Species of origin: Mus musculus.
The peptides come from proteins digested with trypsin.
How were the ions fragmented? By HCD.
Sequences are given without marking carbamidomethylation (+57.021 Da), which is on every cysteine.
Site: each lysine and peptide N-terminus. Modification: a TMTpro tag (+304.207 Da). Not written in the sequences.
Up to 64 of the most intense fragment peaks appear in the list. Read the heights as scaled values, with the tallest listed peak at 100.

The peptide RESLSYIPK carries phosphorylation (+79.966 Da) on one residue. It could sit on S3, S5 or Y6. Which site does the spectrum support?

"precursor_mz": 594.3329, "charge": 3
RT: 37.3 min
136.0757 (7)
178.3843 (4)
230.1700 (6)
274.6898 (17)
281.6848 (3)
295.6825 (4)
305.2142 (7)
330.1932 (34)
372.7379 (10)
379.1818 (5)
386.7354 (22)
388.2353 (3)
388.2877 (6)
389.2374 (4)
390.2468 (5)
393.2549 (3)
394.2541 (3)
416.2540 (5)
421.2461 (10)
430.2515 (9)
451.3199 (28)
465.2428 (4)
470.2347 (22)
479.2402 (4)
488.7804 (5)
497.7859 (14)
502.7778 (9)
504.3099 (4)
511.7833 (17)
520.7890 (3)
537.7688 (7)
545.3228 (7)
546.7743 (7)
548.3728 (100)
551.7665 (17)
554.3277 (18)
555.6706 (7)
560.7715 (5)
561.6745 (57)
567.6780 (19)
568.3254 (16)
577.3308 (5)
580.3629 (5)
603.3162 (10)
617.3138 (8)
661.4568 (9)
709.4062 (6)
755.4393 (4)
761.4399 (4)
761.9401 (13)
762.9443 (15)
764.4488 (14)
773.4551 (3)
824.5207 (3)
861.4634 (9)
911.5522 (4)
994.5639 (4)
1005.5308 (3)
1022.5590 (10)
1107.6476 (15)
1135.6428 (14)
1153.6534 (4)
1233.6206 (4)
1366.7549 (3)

The site turns out to be S3: RES[Phospho]LSYIPK. Judged by b3++ at 379.1818 and y5+ at 911.5522, the fit is to S3 and not to S5. S3 accounts for b3++ at 379.1818, b5++ at 479.2402 and y5+ at 911.5522, which Y6 cannot do.

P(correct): 0.99
Marked peaks:
| m/z | ion |
|---|---|
| 136.0757 | imm Y |
| 274.6898 | y2++ |
| 295.6825 | b2++ |
| 305.2142 | cleaved tag |
| 330.1932 | b3-H3PO4++ |
| 379.1818 | b3++ |
| 386.7354 | b4-H3PO4++ |
| 430.2515 | b5-H3PO4++ |
| 451.3199 | y1+ |
| 470.2347 | b5-H2O++ |
| 479.2402 | b5++ |
| 504.3099 | y6-NH3++ |
| 511.7833 | b6-H3PO4++ |
| 548.3728 | y2+ |
| 551.7665 | b6-H2O++ |
| 560.7715 | b6++ |
| 561.6745 | precursor-H3PO4+++ |
| 568.3254 | b7-H3PO4++ |
| 617.3138 | b7++ |
| 661.4568 | y3+ |
| 824.5207 | y4+ |
| 911.5522 | y5+ |
| 1022.5590 | b6-H3PO4+ |
| 1135.6428 | b7-H3PO4+ |
| 1233.6206 | b7+ |